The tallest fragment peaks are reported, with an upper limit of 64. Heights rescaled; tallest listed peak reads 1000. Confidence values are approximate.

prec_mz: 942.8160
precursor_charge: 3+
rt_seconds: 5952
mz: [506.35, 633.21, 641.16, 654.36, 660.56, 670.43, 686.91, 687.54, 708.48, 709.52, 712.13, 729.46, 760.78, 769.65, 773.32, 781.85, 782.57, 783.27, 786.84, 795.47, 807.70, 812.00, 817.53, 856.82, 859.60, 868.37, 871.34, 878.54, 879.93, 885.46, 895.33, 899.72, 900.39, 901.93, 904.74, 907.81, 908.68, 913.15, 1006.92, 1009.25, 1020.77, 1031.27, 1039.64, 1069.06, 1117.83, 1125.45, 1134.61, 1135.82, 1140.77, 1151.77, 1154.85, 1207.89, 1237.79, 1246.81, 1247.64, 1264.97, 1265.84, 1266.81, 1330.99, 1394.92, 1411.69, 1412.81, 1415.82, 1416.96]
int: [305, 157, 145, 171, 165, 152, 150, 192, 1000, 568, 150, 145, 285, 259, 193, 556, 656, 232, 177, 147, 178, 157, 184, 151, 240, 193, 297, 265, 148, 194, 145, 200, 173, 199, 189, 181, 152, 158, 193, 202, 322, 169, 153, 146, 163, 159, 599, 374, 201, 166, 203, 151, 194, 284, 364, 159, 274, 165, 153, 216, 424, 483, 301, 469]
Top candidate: LYQMQESGTLLFPAINVNDSVTK[Carbamyl]SK
Match probability: 35%
Alternative assignments: something else (65%)
Annotated peaks: 506.35: y4, 708.48: y13^2+, 781.85: y14^2+, 1020.77: y9, 1134.61: y10, 1247.64: y11, 1411.69: b12, 1415.82: y13

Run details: Species in the dataset: Triticum aestivum and [Pennisetum] glaucum subsp. monodii. SDS/phenol protein extraction, SDS-PAGE pre-fractionation, in-gel trypsin digestion; 1 µg peptides on EASY-Spray C18 50 cm column, 90 min gradient, nESI-MS/MS on LTQ Orbitrap Elite, top-20 CID data-dependent acquisition; NSAF label-free quantification. Experimental condition: extract: total protein, SDS-PAGE pre-fractionated, in-gel tryptic digest. Digestion was done with trypsin. Instrument: LTQ Orbitrap Elite (fragmentation by CID). Fragments were measured at unit resolution, so match them within 0.5 m/z.